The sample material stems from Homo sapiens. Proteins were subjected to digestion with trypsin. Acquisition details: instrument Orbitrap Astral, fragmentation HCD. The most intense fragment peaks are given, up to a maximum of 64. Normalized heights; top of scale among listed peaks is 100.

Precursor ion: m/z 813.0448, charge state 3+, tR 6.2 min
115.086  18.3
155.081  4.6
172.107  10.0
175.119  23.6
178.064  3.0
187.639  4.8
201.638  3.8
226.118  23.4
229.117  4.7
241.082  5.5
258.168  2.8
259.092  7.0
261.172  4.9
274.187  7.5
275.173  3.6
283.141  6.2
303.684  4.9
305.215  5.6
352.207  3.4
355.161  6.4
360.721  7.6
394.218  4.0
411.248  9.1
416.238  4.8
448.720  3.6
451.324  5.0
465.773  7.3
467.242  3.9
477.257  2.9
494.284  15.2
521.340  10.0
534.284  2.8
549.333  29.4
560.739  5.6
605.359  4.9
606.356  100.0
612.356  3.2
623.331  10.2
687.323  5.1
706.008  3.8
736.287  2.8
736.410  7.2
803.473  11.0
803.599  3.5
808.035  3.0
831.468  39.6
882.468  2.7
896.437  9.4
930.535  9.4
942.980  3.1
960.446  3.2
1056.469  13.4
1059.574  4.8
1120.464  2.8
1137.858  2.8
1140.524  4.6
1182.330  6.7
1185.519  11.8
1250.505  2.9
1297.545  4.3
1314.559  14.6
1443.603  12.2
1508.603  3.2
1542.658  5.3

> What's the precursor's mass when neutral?
Computed: 2436.113 Da. Method: (m/z − 1.00728) × 3.

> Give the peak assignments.
  155.081 internal-GP
  175.119 y1
  226.118 internal-PQ
  229.117 internal-VE
  241.082 internal-EE-H2O
  259.092 internal-EE
  274.187 y2
  283.141 internal-GPQ
  305.215 intact tag
  394.218 y3-NH3
  411.248 y3
  494.284 y4-CH4SO
  521.340 a2
  549.333 b2
  560.739 y8^2
  606.356 b3
  687.323 y5
  736.410 y6-CH4SO
  803.473 a5
  831.468 b5
  896.437 y7-CH4SO
  930.535 b6
  960.446 y7
  1056.469 y8-CH4SO
  1059.574 b7
  1120.464 y8
  1185.519 y9-CH4SO
  1314.559 y10-CH4SO
  1443.603 y11-CH4SO
  1542.658 y12-CH4SO

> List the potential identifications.
[TMTpro]-PFGPQVEEEC[Carbamidomethyl]C[Carbamidomethyl]LEM[Oxidation]HVR - near certain, 99%

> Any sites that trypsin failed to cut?
No site was missed.

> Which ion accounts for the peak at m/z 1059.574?
The ion observed at m/z 1059.574 is b7. It represents the first 7 residues (PFGPQVE), charge 1+.

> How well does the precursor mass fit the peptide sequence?
Calculation gives m/z 813.0472, hence an error of -2.9 ppm.